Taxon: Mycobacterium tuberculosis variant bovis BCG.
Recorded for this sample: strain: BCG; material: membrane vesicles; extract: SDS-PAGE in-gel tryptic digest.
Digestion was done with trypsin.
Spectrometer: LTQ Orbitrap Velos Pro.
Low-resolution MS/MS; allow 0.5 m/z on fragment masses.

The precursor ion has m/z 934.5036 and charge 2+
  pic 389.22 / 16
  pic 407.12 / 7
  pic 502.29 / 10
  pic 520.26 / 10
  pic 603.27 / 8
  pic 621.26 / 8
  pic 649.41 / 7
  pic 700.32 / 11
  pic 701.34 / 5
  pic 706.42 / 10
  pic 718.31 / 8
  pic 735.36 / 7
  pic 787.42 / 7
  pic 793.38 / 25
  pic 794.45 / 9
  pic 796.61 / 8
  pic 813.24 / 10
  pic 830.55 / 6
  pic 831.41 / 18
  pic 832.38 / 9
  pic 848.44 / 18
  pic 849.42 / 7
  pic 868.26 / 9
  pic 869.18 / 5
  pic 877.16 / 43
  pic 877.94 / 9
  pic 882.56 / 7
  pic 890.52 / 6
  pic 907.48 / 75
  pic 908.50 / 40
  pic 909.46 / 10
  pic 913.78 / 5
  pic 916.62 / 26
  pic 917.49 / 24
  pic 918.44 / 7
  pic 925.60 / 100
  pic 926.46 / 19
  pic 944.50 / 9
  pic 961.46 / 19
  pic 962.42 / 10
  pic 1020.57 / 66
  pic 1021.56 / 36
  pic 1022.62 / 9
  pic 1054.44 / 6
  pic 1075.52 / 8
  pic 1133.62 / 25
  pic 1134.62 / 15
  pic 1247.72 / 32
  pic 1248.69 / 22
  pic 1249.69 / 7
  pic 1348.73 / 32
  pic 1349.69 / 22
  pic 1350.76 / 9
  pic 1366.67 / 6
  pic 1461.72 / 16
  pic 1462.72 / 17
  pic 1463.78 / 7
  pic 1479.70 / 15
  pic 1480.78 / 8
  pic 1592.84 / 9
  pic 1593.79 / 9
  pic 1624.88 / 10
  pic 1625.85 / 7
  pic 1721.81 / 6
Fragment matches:
389.22 → y3
502.29 → y4
649.41 → y5
706.42 → y6
793.38 → y7
907.48 → y8
1020.57 → y9
1133.62 → y10
1247.72 → y11
1348.73 → y12
1624.88 → y14
813.24 → y14^2
877.16 → y15^2
407.12 → b3
520.26 → b4
621.26 → b5
735.36 → b6
848.44 → b7
961.46 → b8
1075.52 → b9
1366.67 → b12
1479.70 → b13
1592.84 → b14
1721.81 → b15
890.52 → y8-NH3
603.27 → b5-H2O
718.31 → b6-NH3
830.55 → b7-H2O
831.41 → b7-NH3
944.50 → b8-NH3
1462.72 → b13-NH3
1461.72 → y13 or b13-H2O
925.60 → prec-H2O^2
794.45 → y7 iso1
832.38 → b7-NH3 iso1
849.42 → b7 iso1
908.50 → y8 iso1
962.42 → b8 iso1
1021.56 → y9 iso1
1134.62 → y10 iso1
1248.69 → y11 iso1
1349.69 → y12 iso1
1463.78 → b13-NH3 iso1
1480.78 → b13 iso1
1593.79 → b14 iso1
1625.85 → y14 iso1
Top hit: DKM(+31.99)LTNLINSGFILEK
Assignment confidence: probable
Modified residues: dioxidation on M3; Mass error: +8.9 ppm; Share of listed intensity explained: 82%; Bonds covered: 15 of 15; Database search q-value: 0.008; Species: Mycobacterium tuberculosis